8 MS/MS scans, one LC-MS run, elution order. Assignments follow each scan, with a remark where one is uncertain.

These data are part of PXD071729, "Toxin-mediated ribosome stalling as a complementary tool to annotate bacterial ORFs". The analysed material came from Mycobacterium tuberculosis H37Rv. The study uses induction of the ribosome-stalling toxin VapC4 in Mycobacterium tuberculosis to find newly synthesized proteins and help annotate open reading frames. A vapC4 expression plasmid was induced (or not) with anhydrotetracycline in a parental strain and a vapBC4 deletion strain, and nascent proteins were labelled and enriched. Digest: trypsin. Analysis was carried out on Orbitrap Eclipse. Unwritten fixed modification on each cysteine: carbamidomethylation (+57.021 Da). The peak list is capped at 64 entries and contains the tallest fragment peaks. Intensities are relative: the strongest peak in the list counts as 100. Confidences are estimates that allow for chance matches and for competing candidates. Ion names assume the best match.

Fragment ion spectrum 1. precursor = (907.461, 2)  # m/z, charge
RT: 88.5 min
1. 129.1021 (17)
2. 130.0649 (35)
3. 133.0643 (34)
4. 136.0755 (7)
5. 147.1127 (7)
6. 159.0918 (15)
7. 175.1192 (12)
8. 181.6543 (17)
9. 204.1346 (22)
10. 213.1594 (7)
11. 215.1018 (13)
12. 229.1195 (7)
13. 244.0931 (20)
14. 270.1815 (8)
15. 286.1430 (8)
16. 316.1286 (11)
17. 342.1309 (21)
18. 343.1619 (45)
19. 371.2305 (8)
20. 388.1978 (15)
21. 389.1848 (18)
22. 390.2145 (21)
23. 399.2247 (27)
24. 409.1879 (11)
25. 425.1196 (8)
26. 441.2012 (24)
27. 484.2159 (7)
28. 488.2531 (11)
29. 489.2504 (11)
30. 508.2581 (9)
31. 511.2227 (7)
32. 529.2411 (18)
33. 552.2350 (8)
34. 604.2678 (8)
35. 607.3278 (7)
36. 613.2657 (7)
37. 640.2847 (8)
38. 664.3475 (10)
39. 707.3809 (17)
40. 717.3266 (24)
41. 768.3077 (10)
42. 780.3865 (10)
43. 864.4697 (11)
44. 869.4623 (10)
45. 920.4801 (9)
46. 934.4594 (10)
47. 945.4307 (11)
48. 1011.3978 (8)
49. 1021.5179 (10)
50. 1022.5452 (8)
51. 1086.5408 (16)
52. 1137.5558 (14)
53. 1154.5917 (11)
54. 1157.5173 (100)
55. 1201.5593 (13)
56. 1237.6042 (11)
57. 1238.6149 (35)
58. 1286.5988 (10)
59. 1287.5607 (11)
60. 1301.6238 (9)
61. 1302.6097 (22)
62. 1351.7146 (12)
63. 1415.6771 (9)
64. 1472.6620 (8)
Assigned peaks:
175.12 y1 +R
409.19 y3 +SM(+15.99)
508.26 y4 +V
607.33 y5 +V
869.46 y7 +YV
1301.62 y11
270.18 b3 +LGV
399.22 b4 +E
1237.60 y11-CH4SO
371.23 a4
136.08 imm(Y)
1238.61 y11-CH4SO isotope
Best match: LGVEITDSEYVVVSM(+15.99)R picked at isotope +1
Confidence: strong
Modified residues: oxidation on M15
Backbone bonds with an ion: 8 of 15
Residues whose order the peaks leave open: L1-V3, T6-E9, Y10-V11, S14-M15

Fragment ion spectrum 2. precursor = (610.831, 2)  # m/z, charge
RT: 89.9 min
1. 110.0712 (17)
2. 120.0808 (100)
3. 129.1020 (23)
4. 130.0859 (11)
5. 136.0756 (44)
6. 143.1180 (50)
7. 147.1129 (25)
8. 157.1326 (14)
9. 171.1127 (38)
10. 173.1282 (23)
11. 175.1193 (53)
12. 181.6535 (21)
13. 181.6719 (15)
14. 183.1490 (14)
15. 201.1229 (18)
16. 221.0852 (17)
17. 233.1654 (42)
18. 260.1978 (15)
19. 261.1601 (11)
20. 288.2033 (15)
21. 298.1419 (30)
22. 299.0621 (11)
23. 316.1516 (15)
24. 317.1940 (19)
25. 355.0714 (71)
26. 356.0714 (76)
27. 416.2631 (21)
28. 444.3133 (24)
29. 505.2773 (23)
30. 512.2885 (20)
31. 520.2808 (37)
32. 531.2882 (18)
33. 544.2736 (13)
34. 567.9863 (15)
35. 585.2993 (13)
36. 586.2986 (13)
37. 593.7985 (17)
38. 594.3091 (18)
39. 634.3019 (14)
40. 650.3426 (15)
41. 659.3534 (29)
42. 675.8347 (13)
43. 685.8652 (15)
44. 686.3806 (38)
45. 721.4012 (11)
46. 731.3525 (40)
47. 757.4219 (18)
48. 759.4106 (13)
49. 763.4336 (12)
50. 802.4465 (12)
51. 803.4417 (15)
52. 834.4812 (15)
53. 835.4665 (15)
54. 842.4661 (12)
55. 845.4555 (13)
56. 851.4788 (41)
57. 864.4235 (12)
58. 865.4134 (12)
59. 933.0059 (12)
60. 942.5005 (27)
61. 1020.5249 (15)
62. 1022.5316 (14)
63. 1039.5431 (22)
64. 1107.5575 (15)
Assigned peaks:
147.11 y1 +K
650.34 y5
763.43 y6 +I
834.48 y7 +A
1020.52 y9 +DA
1107.56 y10 +S
201.12 b2 +LS
316.15 b3 +D
129.10 y1-H2O
130.09 y1-NH3
298.14 b3-H2O
173.13 a2
Best match: LSDAAIDW(+3.99)VVK
Confidence: very weak

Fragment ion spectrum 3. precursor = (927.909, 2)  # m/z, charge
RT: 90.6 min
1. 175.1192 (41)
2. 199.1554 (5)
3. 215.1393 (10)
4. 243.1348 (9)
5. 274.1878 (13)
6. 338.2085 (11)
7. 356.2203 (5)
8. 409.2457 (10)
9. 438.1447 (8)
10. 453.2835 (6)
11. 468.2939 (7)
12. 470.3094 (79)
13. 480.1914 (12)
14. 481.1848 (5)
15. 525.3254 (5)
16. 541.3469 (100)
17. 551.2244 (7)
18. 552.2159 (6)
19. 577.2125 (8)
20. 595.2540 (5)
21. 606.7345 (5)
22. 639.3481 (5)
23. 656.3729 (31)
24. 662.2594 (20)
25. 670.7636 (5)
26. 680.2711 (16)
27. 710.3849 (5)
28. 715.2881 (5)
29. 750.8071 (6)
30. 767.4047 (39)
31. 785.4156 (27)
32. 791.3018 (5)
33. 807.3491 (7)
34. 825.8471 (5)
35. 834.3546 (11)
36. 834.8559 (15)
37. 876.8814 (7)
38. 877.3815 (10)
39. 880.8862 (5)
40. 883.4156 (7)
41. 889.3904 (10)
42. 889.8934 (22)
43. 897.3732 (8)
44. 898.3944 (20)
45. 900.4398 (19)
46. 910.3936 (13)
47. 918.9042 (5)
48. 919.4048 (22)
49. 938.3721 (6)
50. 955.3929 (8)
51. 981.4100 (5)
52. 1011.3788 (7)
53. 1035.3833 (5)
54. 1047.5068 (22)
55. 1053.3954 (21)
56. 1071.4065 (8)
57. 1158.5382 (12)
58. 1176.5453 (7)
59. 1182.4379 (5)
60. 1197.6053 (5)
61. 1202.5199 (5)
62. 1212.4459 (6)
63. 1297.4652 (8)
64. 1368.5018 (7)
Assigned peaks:
175.12 y1 +R
274.19 y2 +V
470.31 y4 +PV
541.35 y5 +A
656.37 y6 +D
785.42 y7 +E
900.44 y8 +D
1047.51 y9 +F
243.13 b2 +EL
356.22 b3 +L
453.28 y4-NH3
639.35 y6-NH3
767.40 y7-H2O
883.42 y8-NH3
1212.45 y10-NH3
338.21 b3-H2O
409.25 b4-H2O
215.14 a2
918.90 precursor-H2O++
Best match: ELLAAQEFDEDAPVVR and an iron(III) ion in place of three protons (+52.911 Da), position not fixed by the fragments
Confidence: strong

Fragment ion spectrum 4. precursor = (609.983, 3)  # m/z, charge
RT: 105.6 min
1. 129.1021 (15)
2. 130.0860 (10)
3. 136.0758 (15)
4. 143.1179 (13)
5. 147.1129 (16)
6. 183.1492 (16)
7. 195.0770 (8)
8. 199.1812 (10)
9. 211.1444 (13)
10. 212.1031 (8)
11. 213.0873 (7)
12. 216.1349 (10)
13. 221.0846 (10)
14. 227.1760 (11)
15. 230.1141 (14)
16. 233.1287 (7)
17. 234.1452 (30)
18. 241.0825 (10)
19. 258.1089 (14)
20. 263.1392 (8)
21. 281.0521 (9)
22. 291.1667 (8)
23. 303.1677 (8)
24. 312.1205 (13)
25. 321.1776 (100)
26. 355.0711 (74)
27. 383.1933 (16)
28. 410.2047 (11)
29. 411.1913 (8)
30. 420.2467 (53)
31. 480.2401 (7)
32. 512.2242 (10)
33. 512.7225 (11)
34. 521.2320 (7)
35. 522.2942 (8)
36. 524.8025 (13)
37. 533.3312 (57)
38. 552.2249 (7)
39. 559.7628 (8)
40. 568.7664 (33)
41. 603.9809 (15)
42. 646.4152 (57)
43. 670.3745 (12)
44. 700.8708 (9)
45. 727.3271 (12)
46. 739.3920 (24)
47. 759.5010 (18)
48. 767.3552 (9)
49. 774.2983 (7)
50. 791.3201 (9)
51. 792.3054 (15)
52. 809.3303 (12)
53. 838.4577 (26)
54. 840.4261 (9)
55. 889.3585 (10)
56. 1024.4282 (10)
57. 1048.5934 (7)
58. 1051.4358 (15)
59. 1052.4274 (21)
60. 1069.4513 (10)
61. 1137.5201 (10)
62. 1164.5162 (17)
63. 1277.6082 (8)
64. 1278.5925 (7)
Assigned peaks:
147.11 y1 +K
234.15 y2 +S
321.18 y3 +S
420.25 y4 +V
533.33 y5 +L
646.42 y6 +L
759.50 y7 +I
700.87 y12++
258.11 b2 +QE
809.33 b7
1069.45 b9 +PY
129.10 y1-H2O
130.09 y1-NH3
216.13 y2-H2O
303.17 y3-H2O
241.08 b2-NH3
312.12 b3-NH3
410.20 b4-H2O
411.19 b4-NH3
791.32 b7-H2O
792.31 b7-NH3
889.36 b8-NH3
1051.44 b9-H2O
1052.43 b9-NH3
1164.52 b10-H2O
1277.61 b11-H2O
1278.59 b11-NH3
230.11 a2
603.98 precursor-H2O+++
199.18 int IL-CO
227.18 int IL
136.08 imm(Y)
Best match: QEAVLEDPYILLVSSK, carrying an aluminium ion in place of three protons (+23.958 Da) at an undetermined site
Confidence: strong

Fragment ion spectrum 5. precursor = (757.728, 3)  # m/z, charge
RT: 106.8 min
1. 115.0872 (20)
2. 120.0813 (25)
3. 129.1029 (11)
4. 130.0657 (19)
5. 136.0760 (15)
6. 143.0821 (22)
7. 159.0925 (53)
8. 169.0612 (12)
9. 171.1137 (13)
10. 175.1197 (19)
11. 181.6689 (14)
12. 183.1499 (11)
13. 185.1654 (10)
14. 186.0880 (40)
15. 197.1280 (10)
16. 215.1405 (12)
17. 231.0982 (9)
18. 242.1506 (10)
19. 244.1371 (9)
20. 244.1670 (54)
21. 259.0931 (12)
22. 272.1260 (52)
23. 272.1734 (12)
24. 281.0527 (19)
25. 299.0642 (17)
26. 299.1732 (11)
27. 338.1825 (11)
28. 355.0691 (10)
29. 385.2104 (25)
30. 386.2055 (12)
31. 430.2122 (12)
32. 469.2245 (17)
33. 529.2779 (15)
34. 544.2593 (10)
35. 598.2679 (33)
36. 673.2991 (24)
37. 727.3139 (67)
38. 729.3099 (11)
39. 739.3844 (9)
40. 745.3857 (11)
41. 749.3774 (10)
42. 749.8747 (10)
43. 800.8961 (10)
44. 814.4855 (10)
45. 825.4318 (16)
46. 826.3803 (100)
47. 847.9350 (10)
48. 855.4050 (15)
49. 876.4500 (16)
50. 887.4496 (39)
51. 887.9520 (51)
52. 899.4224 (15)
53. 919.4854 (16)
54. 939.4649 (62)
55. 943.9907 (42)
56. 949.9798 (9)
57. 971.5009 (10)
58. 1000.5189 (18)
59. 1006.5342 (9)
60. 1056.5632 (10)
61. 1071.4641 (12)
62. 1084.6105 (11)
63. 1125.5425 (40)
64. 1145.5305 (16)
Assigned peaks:
244.17 y2 +PK
919.49 y9
887.45 y16++
943.99 y17++ +L
143.08 b2 +AA
272.13 b3 +E
385.21 b4 +I
129.10 y1-H2O
242.15 y5-H2O++
800.90 y14-NH3++
115.09 a2
120.08 imm(F)
159.09 imm(W)
887.95 y16++ isotope
Best match: AAEILGVEHTW(+31.99)LGFVDSGLPK
Confidence: very weak

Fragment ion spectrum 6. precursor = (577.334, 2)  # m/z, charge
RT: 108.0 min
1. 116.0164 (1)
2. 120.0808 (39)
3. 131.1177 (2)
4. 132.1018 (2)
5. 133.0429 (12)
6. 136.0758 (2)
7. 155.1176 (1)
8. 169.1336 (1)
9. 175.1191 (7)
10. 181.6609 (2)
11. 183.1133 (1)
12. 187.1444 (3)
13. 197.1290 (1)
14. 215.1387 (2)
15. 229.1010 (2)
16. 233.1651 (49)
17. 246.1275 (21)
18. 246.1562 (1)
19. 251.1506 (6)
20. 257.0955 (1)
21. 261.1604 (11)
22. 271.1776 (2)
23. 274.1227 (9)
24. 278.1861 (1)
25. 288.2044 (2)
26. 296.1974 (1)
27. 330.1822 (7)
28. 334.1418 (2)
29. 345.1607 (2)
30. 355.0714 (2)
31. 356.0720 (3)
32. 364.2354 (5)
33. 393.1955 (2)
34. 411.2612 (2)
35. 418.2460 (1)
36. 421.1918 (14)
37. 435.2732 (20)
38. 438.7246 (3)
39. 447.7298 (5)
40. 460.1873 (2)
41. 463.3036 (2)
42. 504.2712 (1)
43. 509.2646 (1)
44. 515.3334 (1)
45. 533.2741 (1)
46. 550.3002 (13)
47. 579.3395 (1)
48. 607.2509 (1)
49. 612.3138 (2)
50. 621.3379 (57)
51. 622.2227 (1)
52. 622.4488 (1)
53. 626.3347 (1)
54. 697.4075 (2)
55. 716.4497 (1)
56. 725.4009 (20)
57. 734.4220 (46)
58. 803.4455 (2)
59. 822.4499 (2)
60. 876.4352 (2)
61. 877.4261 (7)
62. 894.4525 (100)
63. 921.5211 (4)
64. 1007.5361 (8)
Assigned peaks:
132.10 y1 +L
251.15 b2 +LH
364.24 b3 +L
463.30 b4 +V
725.40 b6 +DF
822.45 b7 +P
921.52 b8 +V
215.14 y2-H2O
411.26 y4-H2O
697.41 a6
120.08 imm(F)
Best match: LHLVDFPVTL
Confidence: strong
Modified residues: none
Backbone bonds with an ion: 7 of 9
Cleavage: one end was not made by the enzyme
Residues whose order the peaks leave open: L1-H2, D5-F6

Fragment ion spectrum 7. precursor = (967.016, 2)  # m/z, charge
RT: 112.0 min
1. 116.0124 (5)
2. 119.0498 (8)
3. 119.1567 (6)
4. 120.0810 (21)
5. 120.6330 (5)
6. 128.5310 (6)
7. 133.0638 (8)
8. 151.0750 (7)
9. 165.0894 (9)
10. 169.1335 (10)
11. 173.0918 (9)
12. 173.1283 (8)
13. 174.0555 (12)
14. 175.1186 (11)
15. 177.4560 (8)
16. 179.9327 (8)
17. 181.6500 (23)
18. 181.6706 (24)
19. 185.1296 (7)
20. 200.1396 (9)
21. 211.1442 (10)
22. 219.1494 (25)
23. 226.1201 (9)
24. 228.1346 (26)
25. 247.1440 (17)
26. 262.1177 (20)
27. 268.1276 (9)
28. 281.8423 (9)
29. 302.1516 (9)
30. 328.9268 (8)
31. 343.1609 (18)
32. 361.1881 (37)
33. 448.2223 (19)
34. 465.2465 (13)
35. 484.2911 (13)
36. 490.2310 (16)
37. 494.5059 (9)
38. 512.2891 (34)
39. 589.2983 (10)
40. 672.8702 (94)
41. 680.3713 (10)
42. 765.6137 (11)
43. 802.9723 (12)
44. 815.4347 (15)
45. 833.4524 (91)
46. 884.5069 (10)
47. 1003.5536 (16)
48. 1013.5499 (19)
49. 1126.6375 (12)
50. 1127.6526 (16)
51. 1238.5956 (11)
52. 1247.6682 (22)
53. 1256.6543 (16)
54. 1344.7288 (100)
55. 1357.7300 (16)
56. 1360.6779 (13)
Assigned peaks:
465.25 y3 +W(+3.99)QK
833.45 y7
1003.55 y9 +GI
1247.67 y11 +PF
1344.73 y12 +P
672.87 y12++
247.14 b2 +VF
361.19 b3 +N
589.30 b5 +LD
448.22 y3-NH3
815.43 y7-H2O
219.15 a2
173.09 int AT
200.14 int NL-CO
211.14 int IP
228.13 int NL
262.12 int FN
302.15 int PFG
343.16 int NLD
490.23 int FNLD
512.29 int PPFGI
120.08 imm(F)
Best match: VFNLDPPFGIPATVW(+3.99)QK
Confidence: weak

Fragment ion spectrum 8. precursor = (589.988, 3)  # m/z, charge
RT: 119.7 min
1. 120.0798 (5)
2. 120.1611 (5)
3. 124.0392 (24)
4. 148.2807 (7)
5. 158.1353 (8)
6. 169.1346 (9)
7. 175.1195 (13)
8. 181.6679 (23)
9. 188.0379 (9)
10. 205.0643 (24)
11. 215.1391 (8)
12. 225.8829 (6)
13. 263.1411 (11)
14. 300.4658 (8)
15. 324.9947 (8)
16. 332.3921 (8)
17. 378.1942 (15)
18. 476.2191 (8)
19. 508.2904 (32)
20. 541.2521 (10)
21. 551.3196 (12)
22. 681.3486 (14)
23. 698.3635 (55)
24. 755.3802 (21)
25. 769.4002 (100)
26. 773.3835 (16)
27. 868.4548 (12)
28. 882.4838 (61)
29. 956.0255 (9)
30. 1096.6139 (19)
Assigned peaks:
175.12 y1 +R
508.29 y4 +SFV
698.36 y5 +W(+3.99)
769.40 y6 +A
882.48 y7 +L
1096.61 y9 +TI
205.06 b2 +GM(+15.99)
476.22 b5 +LTG
773.38 b8 +PVT
755.38 b8-H2O
868.45 b9-H2O
215.14 int LT
120.08 imm(F)
Best match: GM(+15.99)LTGPVTILAW(+3.99)SFVR
Confidence: strong
Modified residues: oxidation on M2 and oxidation to kynurenine on W12
Backbone bonds with an ion: 9 of 15
Residues whose order the peaks leave open: G1-M2, L3-G5, P6-V7, S13-V15